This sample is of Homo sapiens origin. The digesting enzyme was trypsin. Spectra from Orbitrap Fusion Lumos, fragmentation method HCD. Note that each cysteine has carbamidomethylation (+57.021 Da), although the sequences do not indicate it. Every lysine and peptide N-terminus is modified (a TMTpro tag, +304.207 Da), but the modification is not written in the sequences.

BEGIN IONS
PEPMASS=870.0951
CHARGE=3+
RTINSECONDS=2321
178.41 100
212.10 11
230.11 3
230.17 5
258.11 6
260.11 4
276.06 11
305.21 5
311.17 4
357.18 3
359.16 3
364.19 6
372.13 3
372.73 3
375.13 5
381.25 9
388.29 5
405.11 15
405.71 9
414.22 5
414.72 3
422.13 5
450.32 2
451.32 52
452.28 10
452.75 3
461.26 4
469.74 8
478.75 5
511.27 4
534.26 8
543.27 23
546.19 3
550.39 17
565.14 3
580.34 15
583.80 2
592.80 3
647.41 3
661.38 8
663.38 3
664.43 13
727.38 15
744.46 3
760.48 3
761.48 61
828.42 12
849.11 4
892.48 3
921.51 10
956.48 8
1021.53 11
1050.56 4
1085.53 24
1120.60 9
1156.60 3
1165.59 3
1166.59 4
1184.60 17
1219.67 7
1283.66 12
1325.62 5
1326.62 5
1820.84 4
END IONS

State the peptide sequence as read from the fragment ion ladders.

Since the precursor at m/z 870.0951 has charge 3+, its neutral mass is 2607.263 Da.

Series: y; read from: C-terminus; start: water plus a proton (19.018):
y1 451.32: +432.30 = K(+304.21)
y2 550.39: +99.07 = V
y3 664.43: +114.04 = N
y4 761.48: +97.05 = P
y5 921.51: +160.03 = C(+57.02)
y6 1050.56: +129.05 = E
y7 1165.59: +115.03 = D
y8 1325.62: +160.03 = C(+57.02)
Gap from the last y ion to MH+: 1282.65 = unidentified residues

Reading from the N-terminal end, the b series starts at a proton (1.007):
b1 452.28: +451.27 = F with the terminal +304.21
b2 580.34: +128.06 = Q
b3 727.38: +147.04 = M(+15.99)
b4 828.42: +101.04 = T
b5 956.48: +128.06 = Q
b6 1085.53: +129.05 = E
b7 1184.60: +99.07 = V
b8 1283.66: +99.06 = V

The peptide that matches is FQM[+15.9949]TQEVVCDECPNVK, with a calculated mass of 2607.263 Da.

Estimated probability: 99%
Interpreted peaks: 451.32 [y1], 550.39 [y2], 664.43 [y3], 761.48 [y4], 381.25 [y4^2+], 921.51 [y5], 461.26 [y5^2+], 1050.56 [y6], 1165.59 [y7], 1325.62 [y8], 452.28 [b1], 580.34 [b2], 727.38 [b3], 828.42 [b4], 956.48 [b5], 1085.53 [b6], 1184.60 [b7], 1283.66 [b8], 647.41 [y3-NH3], 744.46 [y4-NH3], 372.73 [y4-NH3^2+], 452.75 [y5-NH3^2+], 663.38 [b3-CH4SO], 892.48 [b5-CH4SO], 1021.53 [b6-CH4SO], 1120.60 [b7-CH4SO], 1166.59 [b7-H2O], 1219.67 [b8-CH4SO], 1156.60 [a7], 212.10 [internal-PN], 230.11 [internal-TQ], 258.11 [internal-QE], 260.11 [internal-VC], 276.06 [internal-CD], 311.17 [internal-PNV], 357.18 [internal-QEV], 359.16 [internal-TQE], 372.13 [internal-CPN], 375.13 [internal-VCD], 405.11 [internal-CDE], 565.14 [internal-CDEC], 305.21 [cleaved tag], 1326.62 [y8 iso1]